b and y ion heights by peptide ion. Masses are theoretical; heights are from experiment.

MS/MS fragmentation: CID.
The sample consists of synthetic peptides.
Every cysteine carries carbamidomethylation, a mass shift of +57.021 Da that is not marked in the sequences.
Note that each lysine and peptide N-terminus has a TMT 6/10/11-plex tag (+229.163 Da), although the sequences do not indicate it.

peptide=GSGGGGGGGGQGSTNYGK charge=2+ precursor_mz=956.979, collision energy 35
287.192	4 b1
374.224	17 b2
376.276	45 y1
431.245	19 b3
433.297	100 y2
488.267	26 b4
545.288	32 b5
596.361	81 y3
602.310	35 b6
627.817	3 y11++
656.328	2 y12++
659.331	53 b7
710.403	68 y4
713.350	7 y14++
716.352	51 b8
741.860	3 y15++
773.374	44 b9
811.451	80 y5
813.887	3 y17++
830.395	33 b10
898.483	46 y6
958.454	2 b11
1015.475	46 b12
1083.563	22 y8
1102.507	39 b13
1140.585	44 y9
1197.606	53 y10
1203.555	32 b14
1254.628	41 y11
1311.649	35 y12
1317.598	84 b15
1368.671	45 y13
1425.692	36 y14
1480.661	88 b16
1482.714	12 y15
1537.683	48 b17
1539.735	37 y16
1626.767	19 y17

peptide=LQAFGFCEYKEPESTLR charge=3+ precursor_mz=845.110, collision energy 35
288.203	1 y2
343.254	20 b1
389.251	2 y3
471.313	28 b2
476.283	40 y4
542.350	21 b3
594.843	7 y8++
605.325	2 y5
676.375	42 y9++
689.418	20 b4
702.378	97 y6
740.896	9 y10++
746.440	16 b5
820.911	9 y11++
831.421	20 y7
851.955	16 b10++
893.508	16 b6
894.445	14 y12++
916.476	77 b11++
922.956	14 y13++
965.003	3 b12++
996.490	17 y14++
1029.524	32 b13++
1032.009	45 y15++
1053.539	6 b7
1073.040	4 b14++
1096.038	53 y16++
1123.564	6 b15++
1180.106	42 b16++
1182.582	23 b8
1188.679	100 y8
1345.645	5 b9
1351.742	5 y9
1480.785	2 y10
1640.815	2 y11
1844.905	2 y13

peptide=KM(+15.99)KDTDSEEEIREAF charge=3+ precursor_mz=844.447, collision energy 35
603.878	43 b4++
635.351	71 y5
711.915	100 b6++
764.394	14 y6
884.474	14 b9++
893.436	14 y7
948.995	71 b10++
1109.511	100 y9
1325.586	43 y11

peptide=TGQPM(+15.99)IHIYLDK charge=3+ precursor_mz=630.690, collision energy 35
376.276	57 y1
440.771	7 y5++
491.303	50 y2
505.768	80 b7++
509.300	13 y6++
516.298	23 b3
562.310	53 b8++
565.842	17 y7++
604.387	83 y3
613.351	33 b4
643.842	17 b9++
687.886	7 y9++
700.384	10 b10++
751.916	3 y10++
757.897	27 b11++
760.386	13 b5
767.450	100 y4
780.426	7 y11++
873.470	17 b6
880.534	33 y5
1017.593	7 y6

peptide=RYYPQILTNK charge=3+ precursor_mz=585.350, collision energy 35
275.171	1 b2++
296.187	2 y3++
352.729	1 y4++
356.703	4 b3++
376.276	30 y1
386.271	4 b1
405.229	5 b4++
409.271	2 y5++
469.258	66 b5++
473.300	7 y6++
490.319	37 y2
521.827	15 y7++
525.800	100 b6++
549.335	6 b2
591.366	37 y3
603.358	2 y8++
632.866	25 b8++
684.890	1 y9++
689.888	6 b9++
704.450	40 y4
712.398	9 b3
817.534	11 y5
937.509	15 b5
1042.646	4 y7
1050.593	9 b6
1163.677	2 b7

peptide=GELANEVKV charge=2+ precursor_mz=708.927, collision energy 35
287.192	4 b1
416.234	28 b2
475.344	25 y2
501.313	5 y7++
529.318	20 b3
574.413	30 y3
600.355	20 b4
650.387	100 b8++
703.455	4 y4
714.398	7 b5
817.498	20 y5
843.441	33 b6
888.535	23 y6
942.509	22 b7
1001.619	19 y7
1130.662	3 y8

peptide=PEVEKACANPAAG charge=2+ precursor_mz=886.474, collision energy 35
315.166	3 y4
429.209	2 y5
456.266	6 b2
555.334	3 b3
556.839	1 b6++
636.855	10 b7++
658.845	3 y11++
672.373	8 b8++
684.377	6 b4
729.395	100 b9++
731.314	3 y8
777.921	19 b10++
813.440	59 b11++
848.958	60 b12++
1041.635	3 b5
1088.572	3 y9
1112.672	4 b6
1217.615	2 y10
1272.702	2 b7
1316.683	3 y11
1343.739	4 b8
1457.782	8 b9

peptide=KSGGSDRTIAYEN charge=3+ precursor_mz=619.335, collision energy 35
294.218	7 b1++
337.734	7 b2++
366.244	5 b3++
394.755	5 b4++
425.167	2 y3
433.722	2 y7++
438.271	5 b5++
496.204	100 y4
563.262	5 y10++
573.835	14 b7++
587.428	33 b1
591.773	9 y11++
609.288	23 y5
624.359	5 b8++
680.901	16 b9++
710.336	2 y6
716.420	56 b10++
788.503	2 b4
797.951	44 b11++
862.473	72 b12++
866.437	21 y7
990.562	5 b6
1269.571	2 y12

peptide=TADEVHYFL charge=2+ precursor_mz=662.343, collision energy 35
442.234	94 y3
517.282	8 b3
523.261	100 b7++
579.293	5 y4
596.795	65 b8++
646.325	10 b4
678.361	4 y5
745.393	33 b5
807.404	3 y6
882.452	15 b6
1045.515	2 b7